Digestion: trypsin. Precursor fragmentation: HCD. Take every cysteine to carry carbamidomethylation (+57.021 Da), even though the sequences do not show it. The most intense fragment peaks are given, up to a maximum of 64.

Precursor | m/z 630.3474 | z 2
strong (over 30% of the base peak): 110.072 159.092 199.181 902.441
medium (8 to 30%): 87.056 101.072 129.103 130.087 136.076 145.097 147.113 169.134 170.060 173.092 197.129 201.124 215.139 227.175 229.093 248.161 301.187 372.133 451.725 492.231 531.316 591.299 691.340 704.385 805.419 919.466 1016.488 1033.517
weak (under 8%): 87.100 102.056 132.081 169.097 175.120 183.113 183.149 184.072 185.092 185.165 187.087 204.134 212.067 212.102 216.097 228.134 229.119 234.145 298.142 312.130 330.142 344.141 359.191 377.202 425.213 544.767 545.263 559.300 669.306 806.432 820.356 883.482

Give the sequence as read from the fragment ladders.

The precursor ion at m/z 630.3474 carries charge 2+, so its neutral mass is 1258.680 Da.

y ladder as read from the C-terminus, with water plus a proton (19.018) as the base:
y1 147.113: +128.095 = K
y2 248.161: +101.048 = T
y3 377.202: +129.041 = E
y4 492.231: +115.029 = D
y5 591.299: +99.068 = V
y6 704.385: +113.086 = L/I
y8 919.466: +215.081 = tentatively N + T, or Q + S, order unknown
y9 1033.517: +114.051 = N
From the last y ion up to MH+: 226.17 = possibly L/I + L/I

Beginning at a proton (1.007), read the b ions from the N-terminus:
b2 227.175: +226.168 = possibly L/I + L/I
b 883.482: +656.307 = residues not identified by this step
Step from the final b ion to the whole peptide (MH+ - H2O): 358.19 = residues not identified by this step

Sequence with mass gaps: [226.168 Da]N[215.081 Da]LVDETK. L = Leu or Ile.

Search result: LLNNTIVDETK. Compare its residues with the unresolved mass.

The gap of 226.168 is LL, calculated 226.168.
The gap of 215.081 is NT, calculated 215.091.
Peptide mass: 1258.677 Da (calculated).

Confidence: secure
Fragment assignments: Imm-N = 87.06 | Imm-E = 102.06 | y_1-H2O = 129.10 | y_1-NH3 = 130.09 | y_1 = 147.11 | int. TI-H2O = 197.13 | a_2 = 199.18 | int. TI = 215.14 | int. NT = 216.10 | b_2 = 227.18 | int. LN = 228.13 | int. NN = 229.09 | y_2 = 248.16 | int. NNT-H2O = 312.13 | int. NNT = 330.14 | y_3-H2O = 359.19 | y_3 = 377.20 | y_8-NH3^2+ = 451.73 | y_4 = 492.23 | y_5 = 591.30 | y_6 = 704.39 | b_8 = 883.48 | y_8-NH3 = 902.44 | y_8 = 919.47 | y_9-NH3 = 1016.49 | y_9 = 1033.52